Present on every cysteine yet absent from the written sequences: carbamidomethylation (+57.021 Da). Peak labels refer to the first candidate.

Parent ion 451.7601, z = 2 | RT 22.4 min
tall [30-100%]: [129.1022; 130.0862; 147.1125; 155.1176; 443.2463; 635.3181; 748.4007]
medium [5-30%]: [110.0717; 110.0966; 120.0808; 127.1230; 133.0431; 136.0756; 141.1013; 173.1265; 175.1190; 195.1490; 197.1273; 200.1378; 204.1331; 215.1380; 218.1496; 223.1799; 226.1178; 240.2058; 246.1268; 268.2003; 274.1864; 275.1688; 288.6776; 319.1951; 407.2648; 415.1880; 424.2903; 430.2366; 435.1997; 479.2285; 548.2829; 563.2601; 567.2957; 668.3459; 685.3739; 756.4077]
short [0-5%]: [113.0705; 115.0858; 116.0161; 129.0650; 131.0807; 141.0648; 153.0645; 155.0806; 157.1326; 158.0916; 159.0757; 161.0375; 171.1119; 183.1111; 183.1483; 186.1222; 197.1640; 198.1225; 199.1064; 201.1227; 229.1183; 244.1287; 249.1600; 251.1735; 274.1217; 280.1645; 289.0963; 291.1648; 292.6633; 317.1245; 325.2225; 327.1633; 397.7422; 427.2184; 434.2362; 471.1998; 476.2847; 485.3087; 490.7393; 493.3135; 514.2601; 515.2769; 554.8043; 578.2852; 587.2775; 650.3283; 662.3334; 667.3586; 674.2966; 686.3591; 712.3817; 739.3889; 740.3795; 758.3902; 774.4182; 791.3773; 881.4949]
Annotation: 147.1125 y1, 218.1496 y2, 319.1951 y3, 479.2285 y4, 635.3181 y6, 748.4007 y7, 155.1176 b1, 268.2003 b2, 325.2225 b3, 424.2903 b4, 292.6633 b5(2+), 685.3739 b6, 756.4077 b7, 129.1022 y1-H2O, 130.0862 y1-NH3, 200.1378 y2-H2O, 201.1227 y2-NH3, 251.1735 b2-NH3, 407.2648 b4-NH3, 204.1331 b4-NH3(2+), 567.2957 b5-NH3, 667.3586 b6-H2O, 668.3459 b6-NH3, 739.3889 b7-NH3, 127.1230 a1, 240.2058 a2, 443.2463 precursor-NH3(2+), 171.1119 internal IG, 317.1245 internal GVC, 133.0431 C(cam) immonium
Proposed sequence: [+26.0157]-KIGVCTAK (high)
Modified residues: an acetaldehyde adduct on the N-terminus; Monoisotopic mass: 901.5055 Da; Precursor error: +0.1 ppm; Share of listed intensity explained: 63%; Backbone bonds with an ion: 7 of 7; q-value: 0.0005; Taxon: Homo sapiens; Neutral mass: 901.506 Da

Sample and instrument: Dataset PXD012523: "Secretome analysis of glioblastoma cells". Sample origin: Homo sapiens. Conditioned medium filtered and concentrated (10 kDa), ethanol-precipitated, trypsin in-solution digest, SPE desalting; 1 µg peptide on nano-RSLC C18 50 cm, 180 min gradient, Q Exactive Plus, DDA top15 HCD. Recorded for this sample: strain: LN308 glioblastoma cell line; material: conditioned medium (secretome); medium: serum-free DMEM; extract: ethanol-precipitated proteins, tryptic digest. Protein digestion was performed with trypsin. Fragmentation was carried out by HCD.